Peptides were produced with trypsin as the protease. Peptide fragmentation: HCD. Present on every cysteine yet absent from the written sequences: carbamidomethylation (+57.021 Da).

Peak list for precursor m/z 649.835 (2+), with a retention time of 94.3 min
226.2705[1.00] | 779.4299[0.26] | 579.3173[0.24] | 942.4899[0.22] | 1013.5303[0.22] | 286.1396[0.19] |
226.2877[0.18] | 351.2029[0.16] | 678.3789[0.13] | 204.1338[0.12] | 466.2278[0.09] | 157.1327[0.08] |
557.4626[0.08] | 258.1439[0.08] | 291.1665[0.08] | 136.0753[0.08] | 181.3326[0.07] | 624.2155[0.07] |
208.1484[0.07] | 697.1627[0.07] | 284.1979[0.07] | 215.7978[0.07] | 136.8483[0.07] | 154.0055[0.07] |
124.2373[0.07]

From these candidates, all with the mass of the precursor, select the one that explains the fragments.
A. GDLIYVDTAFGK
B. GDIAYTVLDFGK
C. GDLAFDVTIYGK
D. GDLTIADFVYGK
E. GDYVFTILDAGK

Answer: B, GDIAYTVLDFGK.

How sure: very strong
Peak assignments: imm(Y) (136.0753); y2 (204.1338); a3 (258.1439); b3 (286.1396); y3 (351.2029); y4 (466.2278); y5 (579.3173); y6 (678.3789); y7 (779.4299); y8 (942.4899); y9 (1013.5303)